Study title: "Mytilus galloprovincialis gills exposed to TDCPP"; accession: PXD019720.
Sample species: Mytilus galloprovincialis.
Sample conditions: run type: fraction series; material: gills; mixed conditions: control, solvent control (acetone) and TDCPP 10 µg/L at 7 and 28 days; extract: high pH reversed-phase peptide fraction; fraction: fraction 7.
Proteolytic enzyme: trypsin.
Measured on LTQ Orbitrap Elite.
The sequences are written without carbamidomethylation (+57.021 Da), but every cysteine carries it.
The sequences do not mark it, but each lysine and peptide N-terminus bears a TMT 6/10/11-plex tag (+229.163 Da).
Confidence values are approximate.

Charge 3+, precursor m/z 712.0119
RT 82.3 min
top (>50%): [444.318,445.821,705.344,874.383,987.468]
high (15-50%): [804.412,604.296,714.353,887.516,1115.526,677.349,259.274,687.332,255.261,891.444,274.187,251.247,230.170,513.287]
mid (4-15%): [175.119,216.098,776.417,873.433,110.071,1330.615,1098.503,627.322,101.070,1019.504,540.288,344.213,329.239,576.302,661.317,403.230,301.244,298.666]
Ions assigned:
175.119 y1
274.187 y2
403.230 y3
540.288 y4
627.322 y5
714.353 y6
874.383 y7
987.468 y8
1115.526 y9
1330.615 y11
329.239 b1
604.296 b3
705.344 b4
804.412 b5
891.444 b6
1019.504 b7
1098.503 y9-17
687.332 b4-18
873.433 b6-18
301.244 a1
576.302 a3
677.349 a4
776.417 a5
216.098 int. SQ
101.070 immonium Q
110.071 immonium H
230.170 intact tag
Candidate peptides:
1. VDCTVSQQLCSSHEVR | 0.99
Modifications: only the fixed ones
Chemical formula: C83[13C]4H145N26[15N]O31S2
Mass error: -0.3 ppm
Precursor neutral mass: 2133.014 Da